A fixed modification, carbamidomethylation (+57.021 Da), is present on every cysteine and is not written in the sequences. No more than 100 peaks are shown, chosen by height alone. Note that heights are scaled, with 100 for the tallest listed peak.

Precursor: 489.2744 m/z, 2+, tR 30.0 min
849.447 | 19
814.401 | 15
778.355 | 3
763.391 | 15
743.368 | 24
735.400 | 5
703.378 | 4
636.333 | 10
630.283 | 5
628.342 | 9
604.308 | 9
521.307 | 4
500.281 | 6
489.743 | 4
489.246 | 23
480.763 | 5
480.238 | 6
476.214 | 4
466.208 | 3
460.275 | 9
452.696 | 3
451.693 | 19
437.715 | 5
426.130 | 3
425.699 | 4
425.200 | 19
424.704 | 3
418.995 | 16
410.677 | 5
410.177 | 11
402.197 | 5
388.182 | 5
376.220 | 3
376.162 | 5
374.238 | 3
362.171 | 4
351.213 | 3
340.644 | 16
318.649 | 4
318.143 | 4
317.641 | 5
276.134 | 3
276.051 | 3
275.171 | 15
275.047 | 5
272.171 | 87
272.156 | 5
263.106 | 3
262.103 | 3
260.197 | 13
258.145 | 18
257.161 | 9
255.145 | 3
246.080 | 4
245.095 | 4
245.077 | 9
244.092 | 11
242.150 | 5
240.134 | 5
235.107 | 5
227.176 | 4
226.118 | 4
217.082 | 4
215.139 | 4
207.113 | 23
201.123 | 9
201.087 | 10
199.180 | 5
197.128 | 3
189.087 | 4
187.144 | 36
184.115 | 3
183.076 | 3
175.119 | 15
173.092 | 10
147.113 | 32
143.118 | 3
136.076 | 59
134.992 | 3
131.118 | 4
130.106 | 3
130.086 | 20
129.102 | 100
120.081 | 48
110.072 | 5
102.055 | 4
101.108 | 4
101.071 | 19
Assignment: KNVDFVQK
Confidence: almost certain
Modifications: none | Molecular formula: C44H72N12O13 | Precursor mass error: +0.1 ppm | Intensity explained: 36% | Bond coverage: 7 of 7 | Protein's organism: Mus musculus | Precursor neutral mass: 976.534 Da | Residues whose order the peaks leave open: none
Explained peaks:
  101.071 imm. Q
  101.108 a1
  120.081 imm. F
  129.102 y1-H2O
  130.086 y1-NH3
  130.106 y1-H2O iso1
  147.113 y1
  226.118 b2-NH3
  257.161 y2-H2O
  258.145 y2-NH3
  275.171 y2
  362.171 int VDF
  374.238 y3
  476.214 int NVDF
  480.763 parent-NH3^2
  521.307 y4
  604.308 b5
  636.333 y5
  703.378 b6
  735.400 y6
  814.401 b7-NH3
  849.447 y7

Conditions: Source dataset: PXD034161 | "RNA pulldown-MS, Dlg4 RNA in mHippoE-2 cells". Organism(s): Mus musculus. Sample details: strain: mHippoE-2; material: hippocampal cell line lysate; extract: RNA pulldown, streptavidin-agarose, biotin elution. Digested with trypsin. Run on Q Exactive HF.